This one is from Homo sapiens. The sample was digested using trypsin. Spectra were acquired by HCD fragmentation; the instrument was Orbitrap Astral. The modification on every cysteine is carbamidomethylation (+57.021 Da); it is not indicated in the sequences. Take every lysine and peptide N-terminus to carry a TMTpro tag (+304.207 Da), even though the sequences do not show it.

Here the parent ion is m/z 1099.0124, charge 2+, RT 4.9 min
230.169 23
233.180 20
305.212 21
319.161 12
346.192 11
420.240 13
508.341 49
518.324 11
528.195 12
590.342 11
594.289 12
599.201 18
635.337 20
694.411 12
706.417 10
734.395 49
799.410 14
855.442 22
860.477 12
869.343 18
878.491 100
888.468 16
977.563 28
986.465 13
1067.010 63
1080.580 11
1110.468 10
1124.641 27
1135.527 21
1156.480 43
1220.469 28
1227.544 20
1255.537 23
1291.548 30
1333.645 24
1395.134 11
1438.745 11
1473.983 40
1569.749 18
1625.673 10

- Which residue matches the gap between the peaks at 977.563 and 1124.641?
  The observed gap, 147.078, agrees with the residue mass of phenylalanine (F), 147.068.

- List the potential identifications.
  CECDM[+15.9949]GFVPSADGK
Confidence in the match: 99%

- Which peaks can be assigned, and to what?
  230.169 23 ?
233.180 20 ?
305.212 21 whole tag
319.161 12 ?
346.192 11 ?
420.240 13 ?
508.341 49 y2
518.324 11 ?
528.195 12 ?
590.342 11 ?
594.289 12 b2
599.201 18 ?
635.337 20 ?
694.411 12 y4
706.417 10 ?
734.395 49 ?
799.410 14 ?
855.442 22 ?
860.477 12 y6-H2O
869.343 18 b4
878.491 100 y6
888.468 16 ?
977.563 28 y7
986.465 13 ?
1067.010 63 parent-CH4SO²⁺
1080.580 11 ?
1110.468 10 ?
1124.641 27 y8
1135.527 21 ?
1156.480 43 b7-CH4SO
1220.469 28 b7
1227.544 20 ?
1255.537 23 b8-CH4SO
1291.548 30 ?
1333.645 24 ?
1395.134 11 ?
1438.745 11 ?
1473.983 40 ?
1569.749 18 ?
1625.673 10 ?

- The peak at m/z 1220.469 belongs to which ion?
  The ion b7 accounts for m/z 1220.469: the first 7 residues (CECDMGF), charge 1+.

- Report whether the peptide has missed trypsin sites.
  It has none.

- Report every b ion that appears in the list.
  b2, b4 and b7.